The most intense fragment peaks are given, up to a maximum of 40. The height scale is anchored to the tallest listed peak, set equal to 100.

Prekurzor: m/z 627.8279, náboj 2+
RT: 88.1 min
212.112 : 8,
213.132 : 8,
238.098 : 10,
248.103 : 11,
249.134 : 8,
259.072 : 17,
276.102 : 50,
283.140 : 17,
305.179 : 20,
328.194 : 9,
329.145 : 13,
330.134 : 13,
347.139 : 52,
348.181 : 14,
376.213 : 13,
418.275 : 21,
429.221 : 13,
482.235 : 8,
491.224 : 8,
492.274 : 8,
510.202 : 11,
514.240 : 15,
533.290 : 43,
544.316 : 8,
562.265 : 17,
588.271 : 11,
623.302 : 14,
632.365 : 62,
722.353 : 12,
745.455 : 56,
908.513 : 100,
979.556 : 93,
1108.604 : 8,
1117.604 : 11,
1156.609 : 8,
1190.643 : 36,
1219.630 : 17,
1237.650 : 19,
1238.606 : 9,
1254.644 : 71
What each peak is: {"y3": 305.179, "y5": 533.290, "y6": 632.365, "y7": 745.455, "y8": 908.513, "y9": 979.556, "b2": 276.102, "b3": 347.139, "b4": 510.202, "b6": 722.353, "b2-NH3": 259.072, "b3-CH4SO": 283.140, "a2": 248.103, "precursor": 1254.644}
Best candidate: M[Oxidation]QAYLVDITGK 0.99
Formula: C55H91N13O18S | Mass error: +6.9 ppm | Matched intensity: 65% | Backbone bonds with an ion: 6 of 10

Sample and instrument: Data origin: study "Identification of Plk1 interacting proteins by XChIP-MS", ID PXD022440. Species of origin: Xenopus laevis. Digestion protease: trypsin. Analysis was carried out on TripleTOF 4600.